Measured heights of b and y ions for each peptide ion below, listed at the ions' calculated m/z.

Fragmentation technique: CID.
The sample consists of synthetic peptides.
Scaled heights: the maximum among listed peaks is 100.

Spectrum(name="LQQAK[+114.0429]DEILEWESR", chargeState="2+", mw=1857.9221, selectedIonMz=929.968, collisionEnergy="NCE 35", msms={
    577.273: (100, "y4"),
    819.400: (100, "y6"),
    706.315: (86, "y5"),
    1176.553: (82, "y9"),
    873.426: (72, "y13++"),
    1282.664: (45, "b10"),
    1040.537: (39, "b8"),
    1061.526: (38, "y8"),
    1153.621: (37, "b9"),
    1489.728: (35, "y11"),
    1418.691: (32, "y10"),
    391.194: (25, "y3"),
    809.397: (21, "y12++"),
    1468.743: (21, "b11"),
    683.383: (19, "b5"),
    798.410: (18, "b6"),
    1617.787: (14, "y12"),
    1597.786: (13, "b12"),
    799.396: (9, "b12++"),
    370.208: (7, "b3"),
    441.246: (7, "b4"),
    262.151: (6, "y2"),
    709.849: (5, "y10++"),
    932.484: (4, "y7"),
    1684.818: (4, "b13"),
    745.368: (3, "y11++"),
    842.912: (3, "b13++")
})

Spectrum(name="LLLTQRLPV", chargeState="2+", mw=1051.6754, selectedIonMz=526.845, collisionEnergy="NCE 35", msms={
    838.551: (100, "b7"),
    215.139: (56, "y2"),
    826.515: (30, "y7"),
    413.761: (26, "y7++"),
    713.430: (25, "y6"),
    227.175: (17, "b2"),
    612.383: (13, "y5"),
    468.305: (11, "b8++"),
    484.324: (8, "y4"),
    340.259: (7, "b3"),
    441.307: (5, "b4"),
    470.303: (5, "y8++"),
    725.467: (5, "b6"),
    328.223: (4, "y3"),
    419.779: (4, "b7++"),
    569.366: (2, "b5")
})

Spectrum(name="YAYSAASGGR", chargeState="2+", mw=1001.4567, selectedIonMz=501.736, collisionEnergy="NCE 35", msms={
    768.363: (100, "y8"),
    447.231: (67, "y5"),
    605.300: (67, "y7"),
    376.194: (48, "y4"),
    235.108: (38, "b2"),
    518.268: (38, "y6"),
    384.685: (25, "y8++"),
    485.203: (25, "b4"),
    556.240: (25, "b5"),
    398.171: (21, "b3"),
    289.162: (20, "y3"),
    627.277: (19, "b6"),
    714.309: (10, "b7"),
    175.119: (7, "y1"),
    839.401: (7, "y9"),
    420.204: (4, "y9++"),
    303.154: (3, "y7++"),
    828.352: (3, "b9"),
    232.140: (2, "y2"),
    771.331: (2, "b8")
})

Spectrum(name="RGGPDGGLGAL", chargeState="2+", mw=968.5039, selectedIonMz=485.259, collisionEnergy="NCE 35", msms={
    419.712: (100, "b10++"),
    838.417: (25, "b10"),
    710.358: (16, "b8"),
    767.379: (9, "b9"),
    384.193: (6, "b9++"),
    260.160: (5, "y3"),
    203.139: (3, "y2"),
    373.245: (3, "y4"),
    368.204: (2, "b4"),
    430.266: (2, "y5"),
    540.253: (2, "b6"),
    597.274: (2, "b7"),
    602.314: (1, "y7"),
    756.389: (1, "y9")
})

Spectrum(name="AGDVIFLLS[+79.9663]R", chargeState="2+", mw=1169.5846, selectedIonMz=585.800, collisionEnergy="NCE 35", msms={
    715.354: (100, "y5"),
    456.245: (62, "b5"),
    716.398: (55, "b7"),
    828.438: (48, "y6"),
    568.285: (44, "y4"),
    829.482: (40, "b8"),
    343.161: (34, "b4"),
    244.093: (31, "b3"),
    342.117: (20, "y2"),
    455.201: (17, "y3"),
    603.314: (17, "b6"),
    521.770: (7, "y8++"),
    927.506: (6, "y7"),
    175.119: (3, "y1"),
    464.257: (3, "y7++"),
    550.281: (3, "y9++"),
    996.480: (1, "b9"),
    1042.533: (1, "y8")
})

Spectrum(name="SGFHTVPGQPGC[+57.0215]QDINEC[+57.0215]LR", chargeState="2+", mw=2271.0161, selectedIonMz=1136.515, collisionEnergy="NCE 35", msms={
    1643.726: (100, "y14"),
    1361.594: (37, "y11"),
    629.304: (21, "b6"),
    911.437: (15, "b9"),
    804.403: (8, "y6"),
    1047.489: (7, "y8"),
    1742.795: (6, "y15"),
    530.236: (5, "b5"),
    1468.627: (5, "b14"),
    822.367: (4, "y14++"),
    990.954: (4, "y17++"),
    912.902: (3, "b17++"),
    1065.511: (3, "b11"),
    1546.674: (3, "y13"),
    1843.843: (3, "y16"),
    429.188: (2, "b4"),
    691.319: (2, "y5"),
    919.430: (2, "y7"),
    1207.519: (2, "y9"),
    1353.600: (2, "b13"),
    1581.711: (2, "b15"),
    1824.797: (2, "b17"),
    1264.541: (1, "y10"),
    1489.652: (1, "y12")
})

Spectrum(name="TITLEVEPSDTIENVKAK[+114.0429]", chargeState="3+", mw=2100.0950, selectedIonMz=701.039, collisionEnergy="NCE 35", msms={
    943.989: (100, "y16++"),
    836.923: (31, "y14++"),
    772.402: (30, "y13++"),
    658.346: (29, "y11++"),
    893.465: (23, "y15++"),
    802.442: (19, "y6"),
    722.868: (17, "y12++"),
    460.288: (15, "y3"),
    673.399: (13, "y5"),
    657.382: (10, "b6"),
    215.139: (7, "b2"),
    558.313: (7, "b5"),
    559.356: (7, "y4"),
    786.424: (7, "b7"),
    316.187: (6, "b3"),
    332.193: (4, "y2"),
    261.156: (3, "y1"),
    401.725: (3, "y6++"),
    429.271: (3, "b4"),
    920.981: (3, "b17++"),
    1315.685: (3, "y11"),
    458.267: (2, "y7++"),
    508.790: (2, "y8++"),
    885.462: (2, "b16++"),
    915.526: (2, "y7"),
    1186.584: (2, "b11"),
    609.820: (1, "y10++"),
    1016.573: (1, "y8"),
    1085.536: (1, "b10")
})

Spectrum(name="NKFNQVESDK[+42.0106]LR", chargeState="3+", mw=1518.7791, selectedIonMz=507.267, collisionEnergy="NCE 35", msms={
    789.410: (100, "y6"),
    366.195: (80, "b6++"),
    660.367: (77, "y5"),
    430.717: (74, "b7++"),
    632.315: (46, "b5"),
    316.661: (28, "b5++"),
    616.799: (25, "b10++"),
    673.341: (22, "b11++"),
    288.203: (19, "y2"),
    731.383: (19, "b6"),
    330.687: (17, "y5++"),
    573.336: (17, "y4"),
    444.743: (16, "y7++"),
    395.209: (15, "y6++"),
    474.233: (12, "b8++"),
    458.309: (11, "y3"),
    531.746: (11, "b9++"),
    639.328: (11, "y10++"),
    243.145: (10, "b2"),
    860.426: (8, "b7"),
    175.119: (7, "y1"),
    565.794: (6, "y9++"),
    888.479: (6, "y7"),
    390.214: (5, "b3"),
    287.171: (2, "y4++"),
    703.375: (1, "y11++")
})

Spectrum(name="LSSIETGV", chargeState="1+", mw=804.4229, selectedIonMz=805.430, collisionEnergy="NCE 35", msms={
    688.351: (100, "b7"),
    631.330: (66, "b6"),
    530.282: (62, "b5"),
    405.198: (29, "y4"),
    605.314: (22, "y6"),
    518.282: (18, "y5"),
    401.239: (9, "b4"),
    276.155: (6, "y3"),
    288.155: (4, "b3"),
    692.346: (4, "y7")
})

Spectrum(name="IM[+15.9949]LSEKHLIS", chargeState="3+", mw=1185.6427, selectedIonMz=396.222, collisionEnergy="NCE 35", msms={
    541.307: (100, "b9++"),
    484.765: (68, "b8++"),
    463.769: (33, "y8++"),
    537.287: (32, "y9++"),
    299.190: (13, "y5++"),
    261.127: (12, "b2"),
    428.223: (11, "b7++"),
    374.211: (7, "b3"),
    219.134: (5, "y2"),
    407.227: (4, "y7++"),
    363.711: (2, "y6++"),
    590.285: (2, "b5"),
    461.243: (1, "b4"),
    855.439: (1, "b7")
})

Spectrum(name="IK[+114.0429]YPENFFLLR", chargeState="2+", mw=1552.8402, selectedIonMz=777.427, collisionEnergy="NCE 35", msms={
    1035.562: (100, "y8"),
    1198.625: (85, "y9"),
    519.293: (52, "b3"),
    356.229: (20, "b2"),
    720.885: (14, "y10++"),
    599.816: (6, "y9++"),
    809.467: (5, "y6"),
    548.355: (4, "y4"),
    695.424: (4, "y5"),
    401.287: (3, "y3"),
    1379.736: (3, "b10"),
    288.203: (2, "y2"),
    745.388: (2, "b5"),
    938.509: (2, "y7"),
    1006.499: (2, "b7"),
    1266.652: (2, "b9"),
    405.237: (1, "y6++"),
    518.285: (1, "y8++"),
    859.431: (1, "b6"),
    1153.568: (1, "b8")
})

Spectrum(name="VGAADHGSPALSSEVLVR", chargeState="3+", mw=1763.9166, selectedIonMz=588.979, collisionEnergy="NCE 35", msms={
    488.746: (100, "b11++"),
    746.376: (82, "b16++"),
    640.299: (74, "b14++"),
    789.446: (74, "y7"),
    486.340: (73, "y4"),
    689.833: (71, "b15++"),
    702.414: (66, "y6"),
    387.271: (62, "y3"),
    532.262: (52, "b12++"),
    795.910: (51, "b17++"),
    615.382: (49, "y5"),
    274.187: (46, "y2"),
    487.287: (46, "y9++"),
    535.814: (37, "y10++"),
    792.363: (37, "b9"),
    695.311: (25, "b8"),
    575.778: (23, "b13++"),
    863.401: (23, "b10"),
    976.485: (23, "b11"),
    579.330: (22, "y11++"),
    396.685: (19, "b9++"),
    551.257: (17, "b6"),
    432.204: (14, "b10++"),
    973.568: (14, "y9"),
    902.531: (13, "y8"),
    395.227: (12, "y7++"),
    451.769: (11, "y8++"),
    351.711: (10, "y6++"),
    804.921: (10, "y16++"),
    833.431: (10, "y17++"),
    175.119: (8, "y1"),
    1063.517: (8, "b12"),
    676.370: (6, "y13++"),
    243.674: (5, "y4++"),
    414.198: (4, "b5"),
    228.134: (3, "b3"),
    733.884: (3, "y14++"),
    769.402: (3, "y15++"),
    276.132: (2, "b6++"),
    299.171: (2, "b4"),
    608.279: (1, "b7")
})